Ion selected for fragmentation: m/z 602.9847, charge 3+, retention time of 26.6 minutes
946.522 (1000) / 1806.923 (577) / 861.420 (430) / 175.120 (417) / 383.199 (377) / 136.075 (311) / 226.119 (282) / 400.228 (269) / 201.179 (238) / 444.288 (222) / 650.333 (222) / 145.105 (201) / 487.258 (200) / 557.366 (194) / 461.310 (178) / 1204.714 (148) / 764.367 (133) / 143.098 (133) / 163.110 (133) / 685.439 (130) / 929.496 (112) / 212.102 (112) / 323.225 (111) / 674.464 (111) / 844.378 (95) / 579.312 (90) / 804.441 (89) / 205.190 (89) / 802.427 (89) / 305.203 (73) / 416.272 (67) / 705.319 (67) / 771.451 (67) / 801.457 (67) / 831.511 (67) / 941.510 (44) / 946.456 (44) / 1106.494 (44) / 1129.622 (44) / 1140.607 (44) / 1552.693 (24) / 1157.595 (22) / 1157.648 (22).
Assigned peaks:
| m/z | ion |
|---|---|
| 175.120 | y1 |
| 400.228 | y3 |
| 487.258 | y4 |
| 650.333 | y5 |
| 764.367 | y6 |
| 861.420 | y7 |
| 461.310 | b1 |
| 831.511 | b4 |
| 946.522 | b5 |
| 579.312 | b7(2+) |
| 383.199 | y3-17 |
| 844.378 | y7-17 |
| 557.366 | b2-17 |
| 685.439 | b3-17 |
| 929.496 | b5-17 |
| 1140.607 | b7-17 |
| 674.464 | a3 |
| 1806.923 | precursor |
| 212.102 | internal-PN |
| 226.119 | internal-PQ |
| 136.075 | immonium Y |
Best match: [iTRAQ8plex]-RLQEDPNYSPQR [99%]
Matched intensity: 72%
Organism: Homo sapiens
Precursor neutral mass: 1805.932 Da

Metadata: The sample was obtained from Homo sapiens. Sample details: strain: Calu-3; material: cells. Digest: trypsin. MS used: TripleTOF 5600.